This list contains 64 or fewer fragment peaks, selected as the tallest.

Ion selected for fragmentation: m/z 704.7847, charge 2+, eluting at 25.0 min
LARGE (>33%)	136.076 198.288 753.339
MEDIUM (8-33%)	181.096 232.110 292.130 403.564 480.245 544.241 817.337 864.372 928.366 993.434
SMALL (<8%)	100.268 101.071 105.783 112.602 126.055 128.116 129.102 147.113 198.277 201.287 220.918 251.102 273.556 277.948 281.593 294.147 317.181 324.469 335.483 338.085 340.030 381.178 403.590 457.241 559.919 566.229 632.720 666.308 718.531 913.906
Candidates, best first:
* GDYQQSADYSM[Oxidation]K (fairly confident)
PTMs: oxidation on M11
Monoisotopic mass: 1407.5613 Da
Intensity explained: 52%
Backbone bonds with an ion: 5 of 11
Assigned peaks:
  101.071 immonium Q
  129.102 y1-H2O
  136.076 immonium Y
  147.113 y1
  294.147 y2
  317.181 y3-CH4SO
  381.178 y3
  480.245 y4-CH4SO
  544.241 y4
  666.308 y6-CH4SO
  753.339 y7-CH4SO
  817.337 y7
  928.366 y8-NH3

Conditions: Organism: Schistosoma mansoni. The sample: material: esophageal fragment of adult worm; time: adult, 45 days after mouse infection. Digest: trypsin. Mass spectrometer: Q Exactive HF.